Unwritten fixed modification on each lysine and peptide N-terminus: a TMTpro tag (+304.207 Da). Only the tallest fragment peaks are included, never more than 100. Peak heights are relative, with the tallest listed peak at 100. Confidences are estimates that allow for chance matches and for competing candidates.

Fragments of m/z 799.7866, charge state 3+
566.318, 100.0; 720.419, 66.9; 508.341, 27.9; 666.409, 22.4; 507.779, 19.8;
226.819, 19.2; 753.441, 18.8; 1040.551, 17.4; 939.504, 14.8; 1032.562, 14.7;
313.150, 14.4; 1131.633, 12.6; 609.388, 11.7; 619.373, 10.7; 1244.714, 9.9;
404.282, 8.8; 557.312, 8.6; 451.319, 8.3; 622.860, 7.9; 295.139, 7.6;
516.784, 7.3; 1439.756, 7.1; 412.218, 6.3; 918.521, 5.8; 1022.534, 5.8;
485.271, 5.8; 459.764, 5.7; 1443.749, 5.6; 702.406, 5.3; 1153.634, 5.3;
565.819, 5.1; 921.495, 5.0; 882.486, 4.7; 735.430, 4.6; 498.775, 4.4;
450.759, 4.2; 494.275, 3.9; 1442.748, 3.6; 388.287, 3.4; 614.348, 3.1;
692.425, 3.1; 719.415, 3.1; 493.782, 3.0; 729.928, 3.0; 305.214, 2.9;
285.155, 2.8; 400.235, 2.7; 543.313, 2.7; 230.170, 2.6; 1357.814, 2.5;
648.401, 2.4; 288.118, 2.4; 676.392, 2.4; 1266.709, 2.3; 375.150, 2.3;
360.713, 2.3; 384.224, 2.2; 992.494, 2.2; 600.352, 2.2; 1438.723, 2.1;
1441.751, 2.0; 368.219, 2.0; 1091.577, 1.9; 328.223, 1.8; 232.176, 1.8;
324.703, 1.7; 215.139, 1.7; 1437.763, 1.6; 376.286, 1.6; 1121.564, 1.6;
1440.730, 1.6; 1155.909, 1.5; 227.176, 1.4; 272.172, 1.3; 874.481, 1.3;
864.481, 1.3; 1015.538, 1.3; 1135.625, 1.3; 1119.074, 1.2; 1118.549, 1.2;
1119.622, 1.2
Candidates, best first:
#1 VSQTPTNVLITGESGTGK - confident, 99%
Modified residues: only the fixed ones | Matched intensity: 56% | Cleavages seen: 15 of 17 | Taxon: Bdellovibrio bacteriovorus | Precursor neutral mass: 2396.338 Da
Assignments:
215.14,int. IT
227.18,int. LI
288.12,int. TGE
295.14,int. PTN-H2O
305.21,cleaved tag
313.15,int. PTN
324.70,y4-H2O++
328.22,int. LIT
368.22,y5-H2O++
375.15,int. TGES
376.29,a1
404.28,b1
412.22,int. PTNV
451.32,y1
508.34,y2
609.39,y3
619.37,b3
648.40,y4-H2O
666.41,y4
692.43,a4
702.41,b4-H2O
720.42,b4
735.43,y5-H2O
753.44,y5
864.48,y6-H2O
882.49,y6
918.52,b6
921.50,y7-H2O
939.50,y7
1015.54,b7-NH3
1022.53,y8-H2O
1032.56,b7
1040.55,y8
1131.63,b8
1135.63,y9-H2O
1153.63,y9
1244.71,b9
1266.71,y10

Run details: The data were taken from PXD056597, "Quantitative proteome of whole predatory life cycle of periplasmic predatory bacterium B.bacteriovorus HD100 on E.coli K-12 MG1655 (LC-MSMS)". Organism of origin: Bdellovibrio bacteriovorus HD100. Enzyme: trypsin. Recorded on Orbitrap Fusion Lumos.